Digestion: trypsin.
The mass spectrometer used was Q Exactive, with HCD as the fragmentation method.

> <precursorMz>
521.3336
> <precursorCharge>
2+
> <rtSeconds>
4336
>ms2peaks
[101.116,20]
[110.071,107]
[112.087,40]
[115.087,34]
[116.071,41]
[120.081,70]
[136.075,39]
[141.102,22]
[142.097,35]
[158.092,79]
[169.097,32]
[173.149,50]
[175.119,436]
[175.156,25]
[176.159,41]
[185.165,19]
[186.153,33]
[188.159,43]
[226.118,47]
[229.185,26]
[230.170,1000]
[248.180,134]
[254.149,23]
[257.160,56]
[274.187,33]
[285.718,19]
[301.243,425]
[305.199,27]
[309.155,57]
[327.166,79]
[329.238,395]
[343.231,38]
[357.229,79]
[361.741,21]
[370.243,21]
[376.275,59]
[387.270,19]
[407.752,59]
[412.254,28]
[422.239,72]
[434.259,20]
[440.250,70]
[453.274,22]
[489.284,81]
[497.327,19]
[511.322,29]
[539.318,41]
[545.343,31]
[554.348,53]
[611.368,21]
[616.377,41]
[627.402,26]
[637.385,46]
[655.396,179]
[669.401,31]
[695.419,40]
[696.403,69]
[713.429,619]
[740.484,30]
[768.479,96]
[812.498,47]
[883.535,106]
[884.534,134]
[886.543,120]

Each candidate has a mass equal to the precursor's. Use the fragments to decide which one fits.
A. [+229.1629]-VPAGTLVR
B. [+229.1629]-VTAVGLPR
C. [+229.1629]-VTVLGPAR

A. How many b and y ions match? 11 for A, 3 for B and 4 for C.

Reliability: 0.99
Peak annotations: imm(R-NH3) = 112.087; internal PA-CO = 141.102; y1-NH3 = 158.092; internal PA = 169.097; y1 = 175.119; internal PAG = 226.118; whole tag = 230.170; y2-NH3 = 257.160; y2 = 274.187; a1 = 301.243; internal PAGT = 327.166; b1 = 329.238; y3-NH3 = 370.243; y3 = 387.270; internal PAGTL = 440.250; b3 = 497.327; internal PAGTLV = 539.318; y5 = 545.343; b4 = 554.348; y6 = 616.377; a5 = 627.402; b5-H2O = 637.385; b5 = 655.396; y7-H2O = 695.419; y7-NH3 = 696.403; y7 = 713.429; a6 = 740.484; b6 = 768.479